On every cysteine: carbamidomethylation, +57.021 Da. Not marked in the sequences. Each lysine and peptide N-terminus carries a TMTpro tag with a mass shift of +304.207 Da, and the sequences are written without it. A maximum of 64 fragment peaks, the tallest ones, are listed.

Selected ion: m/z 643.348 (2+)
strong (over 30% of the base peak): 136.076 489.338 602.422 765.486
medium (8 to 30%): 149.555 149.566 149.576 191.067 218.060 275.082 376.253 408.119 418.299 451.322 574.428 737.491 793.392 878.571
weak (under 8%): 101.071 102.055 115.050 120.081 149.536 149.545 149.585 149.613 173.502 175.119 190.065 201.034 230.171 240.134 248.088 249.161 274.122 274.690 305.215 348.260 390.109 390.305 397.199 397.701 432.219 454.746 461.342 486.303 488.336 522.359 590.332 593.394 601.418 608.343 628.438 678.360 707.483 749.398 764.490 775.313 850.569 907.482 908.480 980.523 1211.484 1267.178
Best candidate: ALLYLCGGD (90%)
Modifications: only the fixed ones | Theoretical neutral mass: 1284.6709 Da | Matched intensity: 68% | Taxon: Mus musculus | Observed mass: 1284.681 Da | Peptide ends: one end was not made by the enzyme | Residues whose order the peaks leave open: G8-D9
Ions assigned:
int(GG) 115.050
Imm-Y 136.076
int(CG-28) 190.065
y2 191.067
int(CG) 218.060
y3 248.088
int(LC) 274.122
int(CGG) 275.082
tag ion 305.215
a1 348.260
b1 376.253
y4-18 390.109
y4 408.119
a2 461.342
b2 489.338
a3 574.428
b3 602.422
a4 737.491
b4 765.486
a5 850.569
b5 878.571

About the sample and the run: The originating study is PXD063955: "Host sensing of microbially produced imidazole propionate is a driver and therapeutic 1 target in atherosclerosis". organism=Mus musculus. Cleaved with trypsin. These are HCD spectra acquired on Orbitrap Fusion.